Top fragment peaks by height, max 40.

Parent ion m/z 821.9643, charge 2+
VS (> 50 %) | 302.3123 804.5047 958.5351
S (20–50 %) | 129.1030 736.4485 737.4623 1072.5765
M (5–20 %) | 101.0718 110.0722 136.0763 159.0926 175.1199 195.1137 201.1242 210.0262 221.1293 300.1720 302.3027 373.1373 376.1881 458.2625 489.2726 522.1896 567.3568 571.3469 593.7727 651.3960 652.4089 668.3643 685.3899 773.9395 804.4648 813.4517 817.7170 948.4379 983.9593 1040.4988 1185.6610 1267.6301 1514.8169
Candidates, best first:
  KSLELNPNSSTALLR, 90%
Calculated mass: 1641.9050 Da
Precursor mass error: +5.5 ppm
Explained intensity: 34%
Bond coverage: 5 of 14
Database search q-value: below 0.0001
Source protein: Protein SGT1 homolog (SUGT1, Q2KIK0)
Observed mass: 1641.914 Da
Order not fixed by the main ion series: S2-E4, P7-L14
Fragment matches:
y1: 175.1199
b4: 458.2625
b5: 571.3469
b6-NH3: 668.3643
b6: 685.3899
parent-NH3^2: 813.4517
y9: 958.5351
y10: 1072.5765
y11: 1185.6610
y14: 1514.8169

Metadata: The sample under study is from Bos taurus. Conditions of this sample: material: in vitro matured oocytes (pool of 200). The proteins were cleaved with trypsin. Instrument of acquisition: Q Exactive.